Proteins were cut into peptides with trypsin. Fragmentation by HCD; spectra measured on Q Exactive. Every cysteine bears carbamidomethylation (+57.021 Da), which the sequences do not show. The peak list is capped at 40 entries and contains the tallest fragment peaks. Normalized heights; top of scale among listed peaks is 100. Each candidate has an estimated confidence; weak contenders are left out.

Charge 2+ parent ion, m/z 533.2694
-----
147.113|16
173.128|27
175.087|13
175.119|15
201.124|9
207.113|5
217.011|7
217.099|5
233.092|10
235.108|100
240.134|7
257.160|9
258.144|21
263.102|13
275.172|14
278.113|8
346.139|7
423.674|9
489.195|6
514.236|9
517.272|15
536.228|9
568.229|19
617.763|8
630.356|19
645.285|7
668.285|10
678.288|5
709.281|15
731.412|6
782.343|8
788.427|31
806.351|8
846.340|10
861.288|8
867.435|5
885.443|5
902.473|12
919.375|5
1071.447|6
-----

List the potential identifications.
YNGTLNLDR [almost certain, 99%]

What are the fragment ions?
175.119 = y1 | 278.113 = b2 | 517.272 = y4 | 630.356 = y5 | 731.412 = y6 | 788.427 = y7 | 885.443 = y8-NH3 | 902.473 = y8

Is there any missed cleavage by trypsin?
No missed cleavages.

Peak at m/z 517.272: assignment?
For m/z 517.272, the assignment is y4: the last 4 residues (NLDR), charge 1+.

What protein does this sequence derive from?
Fatty acid synthase (FASN, Q71SP7), residues 1998 to 2006.

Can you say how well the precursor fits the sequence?
From the calculated m/z, 533.2698, an error of -0.8 ppm follows.